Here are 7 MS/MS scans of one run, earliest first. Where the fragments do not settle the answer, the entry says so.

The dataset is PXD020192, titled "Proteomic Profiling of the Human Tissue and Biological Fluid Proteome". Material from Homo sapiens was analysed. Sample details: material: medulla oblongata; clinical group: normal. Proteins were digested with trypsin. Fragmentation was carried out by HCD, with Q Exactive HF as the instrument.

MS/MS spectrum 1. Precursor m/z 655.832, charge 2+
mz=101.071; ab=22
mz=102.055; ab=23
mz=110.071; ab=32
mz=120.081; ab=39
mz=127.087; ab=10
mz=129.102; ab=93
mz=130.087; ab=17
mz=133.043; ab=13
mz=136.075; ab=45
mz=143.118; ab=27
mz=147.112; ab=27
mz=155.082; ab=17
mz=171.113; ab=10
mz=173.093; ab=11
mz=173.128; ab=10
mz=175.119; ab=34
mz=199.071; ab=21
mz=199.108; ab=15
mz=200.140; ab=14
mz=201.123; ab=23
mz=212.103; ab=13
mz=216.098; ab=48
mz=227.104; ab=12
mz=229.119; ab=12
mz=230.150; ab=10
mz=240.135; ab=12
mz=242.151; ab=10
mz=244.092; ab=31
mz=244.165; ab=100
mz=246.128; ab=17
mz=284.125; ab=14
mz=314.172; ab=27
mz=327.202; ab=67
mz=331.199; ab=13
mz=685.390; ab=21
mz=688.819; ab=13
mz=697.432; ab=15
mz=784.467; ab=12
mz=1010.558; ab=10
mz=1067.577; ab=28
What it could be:
* (+57.02)-GEGPEVDVNLPK (fair)
* GE(+57.02)GPEVDVNLPK (speculative)
The fragments leave the site open.
Interpreted peaks (first sequence):
mz=101.071; ab=22; label=unassigned
mz=102.055; ab=23; label=imm. E
mz=110.071; ab=32; label=unassigned
mz=120.081; ab=39; label=unassigned
mz=127.087; ab=10; label=unassigned
mz=129.102; ab=93; label=y1-H2O
mz=130.087; ab=17; label=y1-NH3
mz=133.043; ab=13; label=unassigned
mz=136.075; ab=45; label=unassigned
mz=143.118; ab=27; label=unassigned
mz=147.112; ab=27; label=y1
mz=155.082; ab=17; label=unassigned
mz=171.113; ab=10; label=unassigned
mz=173.093; ab=11; label=unassigned
mz=173.128; ab=10; label=unassigned
mz=175.119; ab=34; label=unassigned
mz=199.071; ab=21; label=unassigned
mz=199.108; ab=15; label=unassigned
mz=200.140; ab=14; label=unassigned
mz=201.123; ab=23; label=unassigned
mz=212.103; ab=13; label=unassigned
mz=216.098; ab=48; label=a2
mz=227.104; ab=12; label=unassigned
mz=229.119; ab=12; label=unassigned
mz=230.150; ab=10; label=unassigned
mz=240.135; ab=12; label=unassigned
mz=242.151; ab=10; label=unassigned
mz=244.092; ab=31; label=b2
mz=244.165; ab=100; label=y2
mz=246.128; ab=17; label=unassigned
mz=284.125; ab=14; label=internal EGP
mz=314.172; ab=27; label=internal VDV
mz=327.202; ab=67; label=internal VNL
mz=331.199; ab=13; label=unassigned
mz=685.390; ab=21; label=y6
mz=688.819; ab=13; label=unassigned
mz=697.432; ab=15; label=unassigned
mz=784.467; ab=12; label=y7
mz=1010.558; ab=10; label=y9
mz=1067.577; ab=28; label=y10

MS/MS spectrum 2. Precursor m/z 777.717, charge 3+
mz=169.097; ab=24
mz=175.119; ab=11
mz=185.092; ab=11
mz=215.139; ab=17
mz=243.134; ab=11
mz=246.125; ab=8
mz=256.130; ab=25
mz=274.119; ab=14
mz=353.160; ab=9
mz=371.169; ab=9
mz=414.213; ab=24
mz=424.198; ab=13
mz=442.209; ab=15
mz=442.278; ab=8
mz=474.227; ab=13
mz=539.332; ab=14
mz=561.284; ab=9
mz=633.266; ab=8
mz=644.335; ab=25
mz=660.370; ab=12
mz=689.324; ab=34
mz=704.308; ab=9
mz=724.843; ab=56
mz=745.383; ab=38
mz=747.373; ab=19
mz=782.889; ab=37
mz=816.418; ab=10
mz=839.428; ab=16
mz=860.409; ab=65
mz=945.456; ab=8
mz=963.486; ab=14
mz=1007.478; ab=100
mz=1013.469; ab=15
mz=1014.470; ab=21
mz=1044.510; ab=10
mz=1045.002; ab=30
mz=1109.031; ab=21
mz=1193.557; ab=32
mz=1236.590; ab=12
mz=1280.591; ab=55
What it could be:
* LEAENN(-17.03)LAAYRQEADEATLAR (speculative)
* LEAEN(-17.03)NLAAYRQEADEATLAR (speculative)
The fragments leave the site open.
Interpreted peaks (first sequence):
mz=169.097; ab=24; label=unassigned
mz=175.119; ab=11; label=y1
mz=185.092; ab=11; label=unassigned
mz=215.139; ab=17; label=a2
mz=243.134; ab=11; label=b2
mz=246.125; ab=8; label=unassigned
mz=256.130; ab=25; label=unassigned
mz=274.119; ab=14; label=unassigned
mz=353.160; ab=9; label=unassigned
mz=371.169; ab=9; label=unassigned
mz=414.213; ab=24; label=unassigned
mz=424.198; ab=13; label=unassigned
mz=442.209; ab=15; label=unassigned
mz=442.278; ab=8; label=y4-H2O
mz=474.227; ab=13; label=unassigned
mz=539.332; ab=14; label=unassigned
mz=561.284; ab=9; label=unassigned
mz=633.266; ab=8; label=unassigned
mz=644.335; ab=25; label=unassigned
mz=660.370; ab=12; label=y6
mz=689.324; ab=34; label=unassigned
mz=704.308; ab=9; label=unassigned
mz=724.843; ab=56; label=unassigned
mz=745.383; ab=38; label=unassigned
mz=747.373; ab=19; label=y13^2
mz=782.889; ab=37; label=y14^2
mz=816.418; ab=10; label=unassigned
mz=839.428; ab=16; label=y15^2
mz=860.409; ab=65; label=unassigned
mz=945.456; ab=8; label=unassigned
mz=963.486; ab=14; label=unassigned
mz=1007.478; ab=100; label=unassigned
mz=1013.469; ab=15; label=unassigned
mz=1014.470; ab=21; label=unassigned
mz=1044.510; ab=10; label=unassigned
mz=1045.002; ab=30; label=y19^2
mz=1109.031; ab=21; label=unassigned
mz=1193.557; ab=32; label=unassigned
mz=1236.590; ab=12; label=unassigned
mz=1280.591; ab=55; label=unassigned

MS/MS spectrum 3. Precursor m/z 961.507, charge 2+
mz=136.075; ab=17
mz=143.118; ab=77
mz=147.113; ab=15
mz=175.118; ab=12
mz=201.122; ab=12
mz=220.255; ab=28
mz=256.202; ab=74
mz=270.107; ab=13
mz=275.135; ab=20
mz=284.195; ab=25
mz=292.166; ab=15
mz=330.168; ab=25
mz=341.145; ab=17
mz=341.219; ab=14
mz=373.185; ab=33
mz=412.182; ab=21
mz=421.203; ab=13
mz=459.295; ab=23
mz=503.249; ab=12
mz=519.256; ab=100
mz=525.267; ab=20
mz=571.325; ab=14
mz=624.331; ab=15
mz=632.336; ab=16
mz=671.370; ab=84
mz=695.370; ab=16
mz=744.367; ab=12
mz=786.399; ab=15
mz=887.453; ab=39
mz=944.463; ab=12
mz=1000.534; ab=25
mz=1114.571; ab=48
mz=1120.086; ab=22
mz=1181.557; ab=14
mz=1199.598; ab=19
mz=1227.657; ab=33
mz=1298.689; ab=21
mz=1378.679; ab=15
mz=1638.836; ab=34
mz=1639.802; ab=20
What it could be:
* (+57.02)-LLGPDAAINLTDPDGALAK (speculative)
Interpreted peaks:
mz=136.075; ab=17; label=unassigned
mz=143.118; ab=77; label=a1
mz=147.113; ab=15; label=y1
mz=175.118; ab=12; label=unassigned
mz=201.122; ab=12; label=y2-NH3
mz=220.255; ab=28; label=unassigned
mz=256.202; ab=74; label=a2
mz=270.107; ab=13; label=internal GPD
mz=275.135; ab=20; label=unassigned
mz=284.195; ab=25; label=b2
mz=292.166; ab=15; label=unassigned
mz=330.168; ab=25; label=internal LTD
mz=341.145; ab=17; label=internal GPDA
mz=341.219; ab=14; label=b3
mz=373.185; ab=33; label=unassigned
mz=412.182; ab=21; label=unassigned
mz=421.203; ab=13; label=unassigned
mz=459.295; ab=23; label=y5
mz=503.249; ab=12; label=unassigned
mz=519.256; ab=100; label=unassigned
mz=525.267; ab=20; label=internal PDGALA
mz=571.325; ab=14; label=unassigned
mz=624.331; ab=15; label=b6
mz=632.336; ab=16; label=unassigned
mz=671.370; ab=84; label=y7
mz=695.370; ab=16; label=b7
mz=744.367; ab=12; label=unassigned
mz=786.399; ab=15; label=y8
mz=887.453; ab=39; label=y9
mz=944.463; ab=12; label=unassigned
mz=1000.534; ab=25; label=y10
mz=1114.571; ab=48; label=y11
mz=1120.086; ab=22; label=unassigned
mz=1181.557; ab=14; label=unassigned
mz=1199.598; ab=19; label=unassigned
mz=1227.657; ab=33; label=y12
mz=1298.689; ab=21; label=y13
mz=1378.679; ab=15; label=unassigned
mz=1638.836; ab=34; label=y17
mz=1639.802; ab=20; label=unassigned

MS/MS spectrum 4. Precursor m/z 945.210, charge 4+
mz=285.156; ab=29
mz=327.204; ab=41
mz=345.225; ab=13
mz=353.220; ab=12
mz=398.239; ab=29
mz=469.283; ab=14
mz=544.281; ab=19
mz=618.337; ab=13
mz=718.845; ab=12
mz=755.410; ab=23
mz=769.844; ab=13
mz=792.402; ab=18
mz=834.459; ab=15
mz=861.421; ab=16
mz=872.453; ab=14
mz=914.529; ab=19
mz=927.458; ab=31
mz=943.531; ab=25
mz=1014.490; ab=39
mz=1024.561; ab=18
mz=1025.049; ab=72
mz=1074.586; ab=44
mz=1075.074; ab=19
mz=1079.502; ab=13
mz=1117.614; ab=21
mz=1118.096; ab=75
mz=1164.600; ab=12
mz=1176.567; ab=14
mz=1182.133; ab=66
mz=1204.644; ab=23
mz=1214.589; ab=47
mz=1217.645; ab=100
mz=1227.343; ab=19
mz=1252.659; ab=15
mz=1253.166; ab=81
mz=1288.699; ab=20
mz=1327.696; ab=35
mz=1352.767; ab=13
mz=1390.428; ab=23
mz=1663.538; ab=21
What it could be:
* HVGDLGNVTADK(+57.02)DGVADVSIEDSVISLSGDHC(+57.02)IIGR (speculative)
* HVGDLGNVTADKD(+57.02)GVADVSIEDSVISLSGDHC(+57.02)IIGR (speculative)
The fragments leave the site open.
Interpreted peaks (first sequence):
mz=285.156; ab=29; label=internal LGN
mz=327.204; ab=41; label=unassigned
mz=345.225; ab=13; label=y3
mz=353.220; ab=12; label=unassigned
mz=398.239; ab=29; label=unassigned
mz=469.283; ab=14; label=unassigned
mz=544.281; ab=19; label=unassigned
mz=618.337; ab=13; label=y5
mz=718.845; ab=12; label=b14^2
mz=755.410; ab=23; label=y6
mz=769.844; ab=13; label=unassigned
mz=792.402; ab=18; label=b8
mz=834.459; ab=15; label=unassigned
mz=861.421; ab=16; label=b17^2
mz=872.453; ab=14; label=unassigned
mz=914.529; ab=19; label=unassigned
mz=927.458; ab=31; label=y8
mz=943.531; ab=25; label=unassigned
mz=1014.490; ab=39; label=y9
mz=1024.561; ab=18; label=unassigned
mz=1025.049; ab=72; label=unassigned
mz=1074.586; ab=44; label=unassigned
mz=1075.074; ab=19; label=unassigned
mz=1079.502; ab=13; label=b11
mz=1117.614; ab=21; label=unassigned
mz=1118.096; ab=75; label=unassigned
mz=1164.600; ab=12; label=unassigned
mz=1176.567; ab=14; label=b23^2
mz=1182.133; ab=66; label=unassigned
mz=1204.644; ab=23; label=unassigned
mz=1214.589; ab=47; label=y11
mz=1217.645; ab=100; label=unassigned
mz=1227.343; ab=19; label=unassigned
mz=1252.659; ab=15; label=unassigned
mz=1253.166; ab=81; label=unassigned
mz=1288.699; ab=20; label=unassigned
mz=1327.696; ab=35; label=y12
mz=1352.767; ab=13; label=unassigned
mz=1390.428; ab=23; label=unassigned
mz=1663.538; ab=21; label=unassigned

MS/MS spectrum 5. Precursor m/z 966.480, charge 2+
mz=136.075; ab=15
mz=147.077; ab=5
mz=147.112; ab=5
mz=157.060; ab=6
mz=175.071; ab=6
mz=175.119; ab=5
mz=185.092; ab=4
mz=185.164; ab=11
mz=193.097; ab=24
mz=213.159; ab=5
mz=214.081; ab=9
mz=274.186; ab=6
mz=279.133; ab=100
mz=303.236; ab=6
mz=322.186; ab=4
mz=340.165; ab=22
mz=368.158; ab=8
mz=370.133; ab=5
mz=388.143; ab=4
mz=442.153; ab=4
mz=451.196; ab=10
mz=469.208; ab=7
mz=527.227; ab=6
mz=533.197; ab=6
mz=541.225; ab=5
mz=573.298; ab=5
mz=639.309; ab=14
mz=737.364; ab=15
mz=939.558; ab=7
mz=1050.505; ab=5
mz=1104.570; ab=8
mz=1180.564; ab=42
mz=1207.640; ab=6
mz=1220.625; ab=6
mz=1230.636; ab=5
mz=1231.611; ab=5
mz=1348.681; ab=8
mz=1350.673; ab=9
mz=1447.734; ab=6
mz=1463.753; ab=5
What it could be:
* (+57.02)-YFTLGLPTGSTPLGC(+57.02)YK (fair)
Interpreted peaks:
mz=136.075; ab=15; label=imm. Y
mz=147.077; ab=5; label=unassigned
mz=147.112; ab=5; label=y1
mz=157.060; ab=6; label=unassigned
mz=175.071; ab=6; label=unassigned
mz=175.119; ab=5; label=unassigned
mz=185.092; ab=4; label=unassigned
mz=185.164; ab=11; label=unassigned
mz=193.097; ab=24; label=a1
mz=213.159; ab=5; label=unassigned
mz=214.081; ab=9; label=unassigned
mz=274.186; ab=6; label=unassigned
mz=279.133; ab=100; label=unassigned
mz=303.236; ab=6; label=unassigned
mz=322.186; ab=4; label=unassigned
mz=340.165; ab=22; label=a2
mz=368.158; ab=8; label=b2
mz=370.133; ab=5; label=unassigned
mz=388.143; ab=4; label=unassigned
mz=442.153; ab=4; label=unassigned
mz=451.196; ab=10; label=b3-H2O
mz=469.208; ab=7; label=b3
mz=527.227; ab=6; label=y4
mz=533.197; ab=6; label=unassigned
mz=541.225; ab=5; label=unassigned
mz=573.298; ab=5; label=unassigned
mz=639.309; ab=14; label=b5
mz=737.364; ab=15; label=y6
mz=939.558; ab=7; label=unassigned
mz=1050.505; ab=5; label=unassigned
mz=1104.570; ab=8; label=unassigned
mz=1180.564; ab=42; label=y11
mz=1207.640; ab=6; label=unassigned
mz=1220.625; ab=6; label=unassigned
mz=1230.636; ab=5; label=unassigned
mz=1231.611; ab=5; label=unassigned
mz=1348.681; ab=8; label=unassigned
mz=1350.673; ab=9; label=y13
mz=1447.734; ab=6; label=unassigned
mz=1463.753; ab=5; label=y14

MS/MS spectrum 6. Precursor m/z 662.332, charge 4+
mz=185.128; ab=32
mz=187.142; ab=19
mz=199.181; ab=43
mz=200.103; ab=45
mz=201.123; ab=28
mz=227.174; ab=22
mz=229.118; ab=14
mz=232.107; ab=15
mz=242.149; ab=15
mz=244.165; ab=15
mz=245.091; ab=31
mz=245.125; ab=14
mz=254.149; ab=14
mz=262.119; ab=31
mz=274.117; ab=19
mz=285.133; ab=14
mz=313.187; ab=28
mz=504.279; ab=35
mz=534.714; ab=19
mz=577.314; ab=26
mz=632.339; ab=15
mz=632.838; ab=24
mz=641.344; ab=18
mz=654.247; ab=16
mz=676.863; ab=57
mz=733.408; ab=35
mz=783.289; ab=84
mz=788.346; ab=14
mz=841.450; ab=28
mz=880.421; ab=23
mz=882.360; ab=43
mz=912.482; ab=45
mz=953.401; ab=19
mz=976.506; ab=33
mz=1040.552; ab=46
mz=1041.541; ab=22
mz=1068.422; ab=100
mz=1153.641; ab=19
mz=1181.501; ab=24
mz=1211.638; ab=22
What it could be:
* SNH(+57.02)EEEVADLLAQIQASHITVER (tentative)
* (+57.02)-SNHEEEVADLLAQIQASHITVER (speculative)
* SNHE(+57.02)EEVADLLAQIQASHITVER (speculative)
* SNHEE(+57.02)EVADLLAQIQASHITVER (speculative)
The fragments leave the site open.
Interpreted peaks (first sequence):
mz=185.128; ab=32; label=internal LA
mz=187.142; ab=19; label=unassigned
mz=199.181; ab=43; label=internal LL-CO
mz=200.103; ab=45; label=internal AQ
mz=201.123; ab=28; label=internal TV
mz=227.174; ab=22; label=internal LL
mz=229.118; ab=14; label=internal EV
mz=232.107; ab=15; label=unassigned
mz=242.149; ab=15; label=internal QI
mz=244.165; ab=15; label=unassigned
mz=245.091; ab=31; label=unassigned
mz=245.125; ab=14; label=unassigned
mz=254.149; ab=14; label=unassigned
mz=262.119; ab=31; label=unassigned
mz=274.117; ab=19; label=unassigned
mz=285.133; ab=14; label=unassigned
mz=313.187; ab=28; label=internal LAQ
mz=504.279; ab=35; label=y4
mz=534.714; ab=19; label=b9^2
mz=577.314; ab=26; label=y10^2
mz=632.339; ab=15; label=y11-H2O^2
mz=632.838; ab=24; label=y11-NH3^2
mz=641.344; ab=18; label=y11^2
mz=654.247; ab=16; label=b5
mz=676.863; ab=57; label=y12^2
mz=733.408; ab=35; label=y13^2
mz=783.289; ab=84; label=b6
mz=788.346; ab=14; label=unassigned
mz=841.450; ab=28; label=y7
mz=880.421; ab=23; label=unassigned
mz=882.360; ab=43; label=b7
mz=912.482; ab=45; label=y8
mz=953.401; ab=19; label=b8
mz=976.506; ab=33; label=unassigned
mz=1040.552; ab=46; label=y9
mz=1041.541; ab=22; label=unassigned
mz=1068.422; ab=100; label=b9
mz=1153.641; ab=19; label=y10
mz=1181.501; ab=24; label=b10
mz=1211.638; ab=22; label=unassigned

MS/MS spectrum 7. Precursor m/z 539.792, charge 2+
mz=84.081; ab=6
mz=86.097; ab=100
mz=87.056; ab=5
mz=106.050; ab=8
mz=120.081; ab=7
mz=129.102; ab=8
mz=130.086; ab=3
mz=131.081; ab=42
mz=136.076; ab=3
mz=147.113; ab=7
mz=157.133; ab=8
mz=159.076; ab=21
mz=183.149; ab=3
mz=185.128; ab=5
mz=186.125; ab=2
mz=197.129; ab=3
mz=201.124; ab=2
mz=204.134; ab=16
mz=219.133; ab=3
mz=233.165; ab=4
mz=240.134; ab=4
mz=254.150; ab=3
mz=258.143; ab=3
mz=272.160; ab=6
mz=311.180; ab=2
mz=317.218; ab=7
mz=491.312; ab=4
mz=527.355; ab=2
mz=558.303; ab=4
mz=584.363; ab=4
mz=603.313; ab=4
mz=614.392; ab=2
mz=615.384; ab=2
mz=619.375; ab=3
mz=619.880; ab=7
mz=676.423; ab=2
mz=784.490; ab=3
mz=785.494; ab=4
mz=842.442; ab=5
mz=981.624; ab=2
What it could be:
* TPIGSFLGSLS (fair)
Interpreted peaks:
mz=84.081; ab=6; label=unassigned
mz=86.097; ab=100; label=imm. L/I
mz=87.056; ab=5; label=unassigned
mz=106.050; ab=8; label=y1
mz=120.081; ab=7; label=imm. F
mz=129.102; ab=8; label=unassigned
mz=130.086; ab=3; label=unassigned
mz=131.081; ab=42; label=unassigned
mz=136.076; ab=3; label=unassigned
mz=147.113; ab=7; label=unassigned
mz=157.133; ab=8; label=unassigned
mz=159.076; ab=21; label=unassigned
mz=183.149; ab=3; label=unassigned
mz=185.128; ab=5; label=unassigned
mz=186.125; ab=2; label=unassigned
mz=197.129; ab=3; label=unassigned
mz=201.124; ab=2; label=y2-H2O
mz=204.134; ab=16; label=unassigned
mz=219.133; ab=3; label=y2
mz=233.165; ab=4; label=unassigned
mz=240.134; ab=4; label=internal IGS-H2O
mz=254.150; ab=3; label=unassigned
mz=258.143; ab=3; label=internal IGS
mz=272.160; ab=6; label=unassigned
mz=311.180; ab=2; label=unassigned
mz=317.218; ab=7; label=unassigned
mz=491.312; ab=4; label=unassigned
mz=527.355; ab=2; label=unassigned
mz=558.303; ab=4; label=unassigned
mz=584.363; ab=4; label=unassigned
mz=603.313; ab=4; label=b6
mz=614.392; ab=2; label=unassigned
mz=615.384; ab=2; label=unassigned
mz=619.375; ab=3; label=unassigned
mz=619.880; ab=7; label=unassigned
mz=676.423; ab=2; label=unassigned
mz=784.490; ab=3; label=unassigned
mz=785.494; ab=4; label=unassigned
mz=842.442; ab=5; label=b9-H2O
mz=981.624; ab=2; label=unassigned